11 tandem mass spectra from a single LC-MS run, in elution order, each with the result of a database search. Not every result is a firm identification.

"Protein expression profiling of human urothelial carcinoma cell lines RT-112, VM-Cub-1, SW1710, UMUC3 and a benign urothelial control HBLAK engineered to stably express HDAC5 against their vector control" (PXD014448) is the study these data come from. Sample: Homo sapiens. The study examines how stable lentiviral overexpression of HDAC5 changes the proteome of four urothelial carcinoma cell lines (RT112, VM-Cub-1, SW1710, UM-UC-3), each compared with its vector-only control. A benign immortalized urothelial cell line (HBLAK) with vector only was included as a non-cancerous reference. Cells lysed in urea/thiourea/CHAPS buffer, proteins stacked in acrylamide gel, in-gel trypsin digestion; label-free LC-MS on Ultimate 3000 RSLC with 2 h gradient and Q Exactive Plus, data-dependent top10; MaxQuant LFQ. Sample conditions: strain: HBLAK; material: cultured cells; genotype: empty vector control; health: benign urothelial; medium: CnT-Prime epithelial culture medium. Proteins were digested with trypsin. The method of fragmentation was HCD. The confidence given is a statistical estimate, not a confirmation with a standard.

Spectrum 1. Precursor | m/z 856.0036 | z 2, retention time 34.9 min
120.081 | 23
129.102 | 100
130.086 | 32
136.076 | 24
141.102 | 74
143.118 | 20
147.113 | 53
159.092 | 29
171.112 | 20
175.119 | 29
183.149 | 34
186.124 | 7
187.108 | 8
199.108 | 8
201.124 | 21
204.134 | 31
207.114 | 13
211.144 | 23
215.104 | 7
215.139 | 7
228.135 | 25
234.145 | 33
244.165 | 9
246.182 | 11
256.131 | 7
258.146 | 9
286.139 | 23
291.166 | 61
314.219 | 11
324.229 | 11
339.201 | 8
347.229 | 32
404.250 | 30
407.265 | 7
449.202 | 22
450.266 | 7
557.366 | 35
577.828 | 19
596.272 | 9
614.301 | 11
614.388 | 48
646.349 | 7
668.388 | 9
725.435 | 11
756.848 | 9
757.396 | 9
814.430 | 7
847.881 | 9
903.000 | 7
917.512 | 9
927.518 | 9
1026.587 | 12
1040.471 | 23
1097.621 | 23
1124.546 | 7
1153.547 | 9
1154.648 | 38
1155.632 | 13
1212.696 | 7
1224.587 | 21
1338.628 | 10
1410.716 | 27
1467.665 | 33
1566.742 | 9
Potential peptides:
  K[Carbamidomethyl]KELEEIVQPIISK: 30%
  [Carbamidomethyl]-KKELEEIVQPIISK: 20%
  KK[Carbamidomethyl]ELEEIVQPIISK: 20%
Matched peaks for the first candidate:
- y1-18, 129.102
- y1, 147.113
- b9, 1154.648
- y5, 557.366
- y2, 234.145
- y1-17, 130.086
- y3, 347.229
- b9^2, 577.828
- b8, 1026.587
- b2, 314.219
- int(PII), 324.229
- b7, 927.518
- int(QPI), 339.201
- b6, 814.430

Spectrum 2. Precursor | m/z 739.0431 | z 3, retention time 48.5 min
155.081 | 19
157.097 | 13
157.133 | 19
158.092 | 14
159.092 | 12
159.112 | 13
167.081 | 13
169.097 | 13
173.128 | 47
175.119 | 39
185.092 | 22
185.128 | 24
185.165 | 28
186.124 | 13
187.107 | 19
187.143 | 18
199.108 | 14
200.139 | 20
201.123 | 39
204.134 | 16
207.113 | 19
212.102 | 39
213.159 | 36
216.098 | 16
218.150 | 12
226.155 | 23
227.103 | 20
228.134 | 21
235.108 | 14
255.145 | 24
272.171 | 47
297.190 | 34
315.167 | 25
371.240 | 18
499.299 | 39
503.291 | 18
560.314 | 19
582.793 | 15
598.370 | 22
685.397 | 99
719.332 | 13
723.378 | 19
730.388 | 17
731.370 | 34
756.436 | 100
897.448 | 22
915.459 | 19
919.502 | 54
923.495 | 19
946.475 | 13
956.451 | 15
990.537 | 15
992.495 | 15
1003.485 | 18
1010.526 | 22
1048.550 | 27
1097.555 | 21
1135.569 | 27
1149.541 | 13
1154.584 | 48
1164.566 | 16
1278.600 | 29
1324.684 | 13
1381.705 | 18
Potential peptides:
  QPAPKPEPSFSEYASVQVPR at M+1: 80%
  Q[Deamidated]PAPKPEPSFSEYASVQVPR: 5%
Matched peaks for the first candidate:
- y7, 756.436
- y6, 685.397
- y8, 919.502
- y2, 272.171
- y1, 175.119
- y4, 499.299
- b7-17, 731.370
- int(APK), 297.190
- b12-17, 1278.600
- y9, 1048.550
- y10, 1135.569
- int(SVQ), 315.167
- y2-17, 255.145
- int(PK), 226.155
- y5, 598.370
- int(PS), 185.092
- int(VQ), 228.134
- int(PE), 227.103
- int(VQ-28), 200.139
- int(SV), 187.107
- b9-17, 915.459
- int(SF-28), 207.113
- y3, 371.240
- b7-18, 730.388
- int(PE-28), 199.108
- int(SF), 235.108
- y1-17, 158.092
- int(PA), 169.097
- int(SV-28), 159.112
- y3^2, 186.124
- int(PS-18), 167.081
- int(PS-28), 157.097

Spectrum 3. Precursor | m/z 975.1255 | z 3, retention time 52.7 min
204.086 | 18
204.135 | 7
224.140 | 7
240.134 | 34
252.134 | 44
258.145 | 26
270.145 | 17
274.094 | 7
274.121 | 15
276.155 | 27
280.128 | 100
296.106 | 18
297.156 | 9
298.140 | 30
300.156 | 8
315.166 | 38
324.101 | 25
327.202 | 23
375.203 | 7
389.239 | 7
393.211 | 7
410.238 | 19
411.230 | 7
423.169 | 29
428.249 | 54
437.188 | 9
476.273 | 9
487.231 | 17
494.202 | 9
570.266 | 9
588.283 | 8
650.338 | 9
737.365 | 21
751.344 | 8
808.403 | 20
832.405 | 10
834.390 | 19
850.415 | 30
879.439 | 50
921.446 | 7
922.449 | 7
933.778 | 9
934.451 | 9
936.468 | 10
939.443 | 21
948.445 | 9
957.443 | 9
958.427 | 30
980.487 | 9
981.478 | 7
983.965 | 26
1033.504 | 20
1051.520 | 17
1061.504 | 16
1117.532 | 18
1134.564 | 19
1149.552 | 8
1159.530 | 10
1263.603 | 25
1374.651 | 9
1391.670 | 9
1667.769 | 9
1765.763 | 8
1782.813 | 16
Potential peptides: unidentified

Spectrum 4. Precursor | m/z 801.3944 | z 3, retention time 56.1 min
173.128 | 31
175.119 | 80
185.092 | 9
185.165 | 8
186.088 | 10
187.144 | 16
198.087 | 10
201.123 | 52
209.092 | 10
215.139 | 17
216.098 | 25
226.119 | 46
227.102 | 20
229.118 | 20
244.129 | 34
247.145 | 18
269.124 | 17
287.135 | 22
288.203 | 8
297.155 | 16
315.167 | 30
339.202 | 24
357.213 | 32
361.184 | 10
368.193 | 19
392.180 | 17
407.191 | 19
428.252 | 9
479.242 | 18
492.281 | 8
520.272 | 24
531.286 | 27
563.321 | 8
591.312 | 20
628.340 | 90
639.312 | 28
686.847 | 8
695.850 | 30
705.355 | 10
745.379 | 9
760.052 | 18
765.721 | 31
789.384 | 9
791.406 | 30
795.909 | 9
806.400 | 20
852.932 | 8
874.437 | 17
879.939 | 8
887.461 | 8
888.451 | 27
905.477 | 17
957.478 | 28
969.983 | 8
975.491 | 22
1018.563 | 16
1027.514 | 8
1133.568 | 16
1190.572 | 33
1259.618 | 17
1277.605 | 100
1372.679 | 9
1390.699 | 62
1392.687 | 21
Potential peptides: unknown

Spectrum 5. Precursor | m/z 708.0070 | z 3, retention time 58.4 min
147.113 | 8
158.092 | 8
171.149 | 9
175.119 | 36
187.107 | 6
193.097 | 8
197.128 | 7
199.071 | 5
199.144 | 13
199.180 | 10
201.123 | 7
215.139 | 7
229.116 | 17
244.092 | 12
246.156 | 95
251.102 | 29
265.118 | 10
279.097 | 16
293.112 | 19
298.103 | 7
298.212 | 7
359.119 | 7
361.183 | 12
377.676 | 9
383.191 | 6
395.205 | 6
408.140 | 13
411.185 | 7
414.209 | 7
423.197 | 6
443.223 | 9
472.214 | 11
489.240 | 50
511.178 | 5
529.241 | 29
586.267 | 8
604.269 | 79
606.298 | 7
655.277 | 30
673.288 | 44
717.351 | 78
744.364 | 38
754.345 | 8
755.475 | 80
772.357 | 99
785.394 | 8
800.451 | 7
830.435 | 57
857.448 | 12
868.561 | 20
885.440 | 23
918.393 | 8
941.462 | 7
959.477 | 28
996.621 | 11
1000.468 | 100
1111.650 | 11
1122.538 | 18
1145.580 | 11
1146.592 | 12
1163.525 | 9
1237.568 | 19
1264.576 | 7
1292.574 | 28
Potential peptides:
  [Carbamidomethyl]-RAEDGSVIDYELIDQDAR: 70%
Matched peaks:
- b9, 1000.468
- b7, 772.357
- y2, 246.156
- y5, 604.269
- y6, 717.351
- y7, 830.435
- y4, 489.240
- b6, 673.288
- a7, 744.364
- y1, 175.119
- b6-18, 655.277
- b4, 529.241
- int(DY-28), 251.102
- b11, 1292.574
- y8, 959.477
- b8, 885.440
- y10, 1237.568
- int(YE), 293.112
- y9, 1122.538
- int(ID), 229.116
- int(DY), 279.097
- int(DYE), 408.140
- a8, 857.448
- y3, 361.183
- int(DQ), 244.092
- y4-17, 472.214
- int(YE-28), 265.118
- b8^2, 443.223
- b10, 1163.525
- b7-18^2, 377.676
- y1-17, 158.092
- b7-18, 754.345
- y8-18, 941.462
- a11, 1264.576
- b3, 414.209
- int(DQD), 359.119
- int(ID-28), 201.123
- int(SV), 187.107

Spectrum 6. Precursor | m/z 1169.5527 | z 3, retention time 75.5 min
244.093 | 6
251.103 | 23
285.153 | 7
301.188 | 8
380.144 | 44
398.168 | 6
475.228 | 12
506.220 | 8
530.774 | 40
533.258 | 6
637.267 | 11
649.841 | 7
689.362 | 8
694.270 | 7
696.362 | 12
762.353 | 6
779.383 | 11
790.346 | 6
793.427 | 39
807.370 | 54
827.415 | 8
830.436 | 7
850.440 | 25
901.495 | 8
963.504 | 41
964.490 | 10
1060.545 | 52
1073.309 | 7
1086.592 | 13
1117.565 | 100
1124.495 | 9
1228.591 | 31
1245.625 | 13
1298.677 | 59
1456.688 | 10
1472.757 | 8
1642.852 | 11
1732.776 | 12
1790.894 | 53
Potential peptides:
  GHQGEQGLP[Oxidation]GFSTSGSSSFGLNLQGPP[Oxidation]GPP[Oxidation]GPQGPK: 30%
Matched peaks:
- y12, 1117.565
- b8, 807.370
- y11, 1060.545
- y10, 963.504
- y11^2, 530.774
- y8, 793.427
- y13-17, 1228.591
- y9, 850.440
- y13, 1245.625
- y7, 696.362
- y17, 1642.852
- a8, 779.383
- b6, 637.267
- b11, 1124.495
- y15, 1472.757
- y3, 301.188
- int(P[Oxidation]GFST), 506.220
- b8-17, 790.346

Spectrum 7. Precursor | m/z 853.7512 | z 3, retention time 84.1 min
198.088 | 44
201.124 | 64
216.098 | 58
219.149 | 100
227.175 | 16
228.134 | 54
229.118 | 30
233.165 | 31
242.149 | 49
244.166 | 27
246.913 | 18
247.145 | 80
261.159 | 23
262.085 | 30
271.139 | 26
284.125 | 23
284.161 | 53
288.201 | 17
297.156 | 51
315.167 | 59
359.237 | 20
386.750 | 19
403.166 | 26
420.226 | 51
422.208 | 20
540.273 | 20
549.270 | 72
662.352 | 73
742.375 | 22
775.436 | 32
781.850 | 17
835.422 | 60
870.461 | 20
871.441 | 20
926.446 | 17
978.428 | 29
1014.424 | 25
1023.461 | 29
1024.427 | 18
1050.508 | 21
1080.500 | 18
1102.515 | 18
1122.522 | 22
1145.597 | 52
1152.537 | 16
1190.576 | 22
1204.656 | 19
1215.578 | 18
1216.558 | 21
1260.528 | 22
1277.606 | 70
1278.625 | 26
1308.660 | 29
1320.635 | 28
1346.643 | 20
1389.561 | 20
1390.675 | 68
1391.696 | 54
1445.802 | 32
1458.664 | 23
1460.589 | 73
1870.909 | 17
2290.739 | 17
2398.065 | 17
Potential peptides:
  SDIKNFC[Carbamidomethyl]SAVQYGNAQIIEC[Carbamidomethyl]LK at M+1: 90%
Backbone bonds with an ion: 8 of 21
Matched peaks:
- y5, 662.352
- y4, 549.270
- y10, 1145.597
- y3, 420.226
- y6, 775.436
- y11, 1308.660
- b9, 1023.461
- b10, 1122.522
- b5-18, 540.273

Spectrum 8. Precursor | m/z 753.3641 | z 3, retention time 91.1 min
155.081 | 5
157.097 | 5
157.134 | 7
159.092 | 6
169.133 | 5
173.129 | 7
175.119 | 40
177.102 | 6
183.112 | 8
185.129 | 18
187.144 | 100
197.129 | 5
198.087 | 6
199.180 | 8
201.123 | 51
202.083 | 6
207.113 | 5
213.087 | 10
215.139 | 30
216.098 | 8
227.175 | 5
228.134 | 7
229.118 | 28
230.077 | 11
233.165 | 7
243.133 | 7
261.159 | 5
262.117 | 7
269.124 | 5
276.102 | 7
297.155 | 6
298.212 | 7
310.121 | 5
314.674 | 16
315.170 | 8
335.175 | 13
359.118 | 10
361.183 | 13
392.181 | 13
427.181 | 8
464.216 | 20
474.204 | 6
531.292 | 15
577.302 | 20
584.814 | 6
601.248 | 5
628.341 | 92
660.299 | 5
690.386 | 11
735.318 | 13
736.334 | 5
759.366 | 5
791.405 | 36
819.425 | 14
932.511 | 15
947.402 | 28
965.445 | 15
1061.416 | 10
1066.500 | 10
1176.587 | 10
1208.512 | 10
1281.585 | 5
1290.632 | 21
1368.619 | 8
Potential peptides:
  DLYANTVLSGGSTM[Carbamidomethyl]YPGIADR: 40%
Matched peaks:
- y6, 628.341
- a2, 201.123
- y1, 175.119
- y7, 791.405
- b2, 229.118
- y6^2, 314.674
- y5, 531.292
- b3, 392.181
- y3, 361.183
- y13, 1368.619
- int(SGG), 202.083
- b6-18, 660.299
- b7-18, 759.366
- y12, 1281.585

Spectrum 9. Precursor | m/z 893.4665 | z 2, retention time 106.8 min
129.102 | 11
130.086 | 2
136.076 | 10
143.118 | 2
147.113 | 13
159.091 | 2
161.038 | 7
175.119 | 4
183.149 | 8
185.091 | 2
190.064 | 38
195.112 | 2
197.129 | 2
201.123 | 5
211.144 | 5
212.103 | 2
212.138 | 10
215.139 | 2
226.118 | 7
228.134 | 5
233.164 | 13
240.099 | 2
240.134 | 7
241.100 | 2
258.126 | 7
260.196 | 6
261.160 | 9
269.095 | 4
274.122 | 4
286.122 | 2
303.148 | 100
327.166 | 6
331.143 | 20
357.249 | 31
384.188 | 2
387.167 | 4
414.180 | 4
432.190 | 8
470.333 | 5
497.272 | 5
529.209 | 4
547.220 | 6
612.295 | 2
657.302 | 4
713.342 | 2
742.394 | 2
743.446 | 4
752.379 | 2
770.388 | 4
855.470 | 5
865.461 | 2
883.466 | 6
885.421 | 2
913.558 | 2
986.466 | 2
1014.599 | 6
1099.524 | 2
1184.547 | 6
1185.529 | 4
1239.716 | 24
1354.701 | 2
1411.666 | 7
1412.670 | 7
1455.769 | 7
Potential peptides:
  [Carbamidomethyl]-C[Carbamidomethyl]ITDPQTGLC[Carbamidomethyl]LLPLK: 60%
Matched peaks:
- a2, 303.148
- a1, 190.064
- y3, 357.249
- y11, 1239.716
- b2, 331.143
- y1, 147.113
- y1-18, 129.102
- b3, 432.190
- int(LP-28), 183.149
- b12-18 iso1, 1412.670
- b12-18, 1411.666
- int(PQ), 226.118
- b4, 547.220
- y2, 260.196
- y9, 1014.599
- int(PQT), 327.166
- y4, 470.333
- int(PQTGL), 497.272
- int(LP), 211.144
- int(PQTGLC[Carbamidomethyl]), 657.302
- y6, 743.446
- b3-18, 414.180
- b4-18, 529.209
- int(LC[Carbamidomethyl]), 274.122
- int(IT), 215.139
- int(PQTG), 384.188
- y1-17, 130.086
- y8, 913.558
- int(IT-18), 197.129

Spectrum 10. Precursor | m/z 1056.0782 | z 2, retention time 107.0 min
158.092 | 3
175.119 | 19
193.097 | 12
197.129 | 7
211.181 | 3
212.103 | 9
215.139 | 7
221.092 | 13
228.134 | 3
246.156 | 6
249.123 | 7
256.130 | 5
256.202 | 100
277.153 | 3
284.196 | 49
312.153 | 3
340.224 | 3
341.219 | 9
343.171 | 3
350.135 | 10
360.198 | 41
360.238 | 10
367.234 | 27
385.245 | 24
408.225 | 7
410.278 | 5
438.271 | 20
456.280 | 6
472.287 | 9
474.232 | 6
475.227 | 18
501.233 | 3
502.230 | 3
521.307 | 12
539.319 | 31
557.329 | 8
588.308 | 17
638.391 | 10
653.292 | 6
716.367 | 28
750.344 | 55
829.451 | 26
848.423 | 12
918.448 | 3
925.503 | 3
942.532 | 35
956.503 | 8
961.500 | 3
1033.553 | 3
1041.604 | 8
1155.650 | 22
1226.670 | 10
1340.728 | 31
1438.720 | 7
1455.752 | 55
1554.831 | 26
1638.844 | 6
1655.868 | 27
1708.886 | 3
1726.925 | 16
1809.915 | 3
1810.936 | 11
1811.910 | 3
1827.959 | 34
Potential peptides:
  [Carbamidomethyl]-ILTATVDNANVLLQIDNAR: 55%
Matched peaks:
- a2, 256.202
- y13, 1455.752
- b2, 284.196
- y3, 360.198
- y8, 942.532
- y17, 1827.959
- b5-18, 539.319
- y12, 1340.728
- y6, 716.367
- y15, 1655.868
- b3-18, 367.234
- y7, 829.451
- y14, 1554.831
- b3, 385.245
- y10, 1155.650
- b4-18, 438.271
- y1, 175.119
- y4, 475.227
- y5, 588.308
- y16, 1726.925
- y9^2, 521.307
- y17-17, 1810.936
- y11, 1226.670
- b6-18, 638.391
- y9, 1041.604
- b5, 557.329
- b9, 956.503
- y13-17, 1438.720
- int(LT-18), 197.129
- int(LT), 215.139
- y15-17, 1638.844
- y2, 246.156
- b4, 456.280
- y3-17, 343.171
- y16-18, 1708.886
- y8-17, 925.503
- y1-17, 158.092

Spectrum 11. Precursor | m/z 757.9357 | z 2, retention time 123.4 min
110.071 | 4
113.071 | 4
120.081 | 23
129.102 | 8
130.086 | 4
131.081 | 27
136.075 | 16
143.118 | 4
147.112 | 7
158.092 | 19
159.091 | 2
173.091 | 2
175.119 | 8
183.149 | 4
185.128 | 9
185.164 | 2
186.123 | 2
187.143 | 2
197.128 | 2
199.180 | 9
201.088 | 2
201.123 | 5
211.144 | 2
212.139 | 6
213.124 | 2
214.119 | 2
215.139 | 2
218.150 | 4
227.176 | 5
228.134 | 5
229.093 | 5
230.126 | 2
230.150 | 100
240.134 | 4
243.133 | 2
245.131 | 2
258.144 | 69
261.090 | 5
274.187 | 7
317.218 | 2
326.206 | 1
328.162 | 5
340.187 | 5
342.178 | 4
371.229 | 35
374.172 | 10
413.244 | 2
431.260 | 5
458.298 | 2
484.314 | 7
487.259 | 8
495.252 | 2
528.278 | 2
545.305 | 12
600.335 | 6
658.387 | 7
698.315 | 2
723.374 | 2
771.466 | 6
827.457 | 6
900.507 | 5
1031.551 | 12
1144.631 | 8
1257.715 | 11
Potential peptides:
  [Carbamidomethyl]-TVLIMELINNVAK: 70%
Matched peaks:
- a2, 230.150
- b2, 258.144
- b3, 371.229
- a1, 131.081
- y5, 545.305
- y9, 1031.551
- y11, 1257.715
- int(IME), 374.172
- int(LI-28), 199.180
- y1-18, 129.102
- y10, 1144.631
- int(LIME), 487.259
- y6, 658.387
- b4, 484.314
- y1, 147.112
- y7, 771.466
- int(LI), 227.176
- y2-17, 201.123
- y8, 900.507
- y4, 431.260
- int(IN), 228.134
- int(NNV), 328.162
- int(NN), 229.093
- int(ME), 261.090
- y2, 218.150
- y1-17, 130.086
- int(INN), 342.178
- b2-18, 240.134
- y3, 317.218
- y5-17, 528.278
- int(IM), 245.131
- int(EL), 243.133
- int(NV), 214.119
- int(NV-28), 186.123
- int(EL-28), 215.139